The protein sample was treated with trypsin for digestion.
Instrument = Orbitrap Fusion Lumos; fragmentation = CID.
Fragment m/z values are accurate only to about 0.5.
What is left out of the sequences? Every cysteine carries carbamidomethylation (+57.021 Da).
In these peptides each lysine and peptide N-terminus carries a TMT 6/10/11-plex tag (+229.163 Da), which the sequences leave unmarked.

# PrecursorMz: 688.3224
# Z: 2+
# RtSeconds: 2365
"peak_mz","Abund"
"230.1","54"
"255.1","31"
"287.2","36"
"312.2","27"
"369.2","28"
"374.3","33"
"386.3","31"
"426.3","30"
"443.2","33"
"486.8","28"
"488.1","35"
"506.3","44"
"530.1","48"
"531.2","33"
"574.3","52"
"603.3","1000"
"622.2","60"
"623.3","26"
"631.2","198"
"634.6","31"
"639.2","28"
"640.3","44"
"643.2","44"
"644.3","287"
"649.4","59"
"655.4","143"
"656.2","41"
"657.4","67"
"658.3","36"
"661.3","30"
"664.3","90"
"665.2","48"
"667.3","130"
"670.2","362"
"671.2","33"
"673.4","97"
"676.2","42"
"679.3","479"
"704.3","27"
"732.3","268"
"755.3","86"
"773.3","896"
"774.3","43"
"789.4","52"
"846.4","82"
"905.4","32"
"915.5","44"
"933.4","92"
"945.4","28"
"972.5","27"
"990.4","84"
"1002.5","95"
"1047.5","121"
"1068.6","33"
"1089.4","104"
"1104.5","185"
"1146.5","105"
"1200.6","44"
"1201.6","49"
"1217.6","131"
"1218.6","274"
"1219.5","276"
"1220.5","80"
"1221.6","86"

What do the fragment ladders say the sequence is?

The precursor ion at m/z 688.3224 carries charge 2+, so its neutral mass is 1374.630 Da.

For the y series, read from the C-terminus and start from water plus a proton (19.018):
y? 386.3: +367.3 = an open gap
y? 443.2: +56.9 = G
y? 644.3: +201.1 = a mass that would fit N + S
y? 773.3: +129.0 = E
y? 945.4: +172.1 = a mass that would fit A + T, or D + G
y? 1002.5: +57.1 = G
y? 1089.4: +86.9 = S
The last y ion falls 286.2 short of MH+, which corresponds to G with the terminal +229.16

b series (read from the N-terminus; start 1.007, a proton):
b1 287.2: +286.2 = G with the terminal +229.16
b2 374.3: +87.1 = S
b? 603.3: +229.0 = a mass that would fit D + N, or Q + T
b? 732.3: +129.0 = E
b? 789.4: +57.1 = G
b? 846.4: +57.0 = G
b? 933.4: +87.0 = S
b? 990.4: +57.0 = G
b? 1047.5: +57.1 = G
b? 1104.5: +57.0 = G
b? 1201.6: +97.1 = P
Last b ion to MH+ minus water: 156.0 = R

The steps fix GSG(172.1 Da)EGGSGGGPR, where a mass stands for residues that they leave open.

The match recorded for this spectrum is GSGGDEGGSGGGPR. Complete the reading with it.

172.1 Da is GD, whose residues add up to 172.048.
The whole peptide comes to 1374.633 Da, against 1374.630 measured.

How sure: 99%
Peak labels:
386.3  y(4)
443.2  y(5)
644.3  y(8)
773.3  y(9)
945.4  y(11)
1002.5  y(12)
1089.4  y(13)
287.2  b(1)
374.3  b(2)
603.3  b(5)
732.3  b(6)
789.4  b(7)
846.4  b(8)
933.4  b(9)
990.4  b(10)
1047.5  b(11)
1104.5  b(12)
1201.6  b(13)
255.1  y(2)-NH3
312.2  y(3)-NH3
369.2  y(4)-NH3
426.3  y(5)-NH3
755.3  y(9)-H2O
915.5  b(9)-H2O
972.5  b(10)-H2O
704.3  a(6)
679.3  p-H2O^2+
774.3  y(9) M+1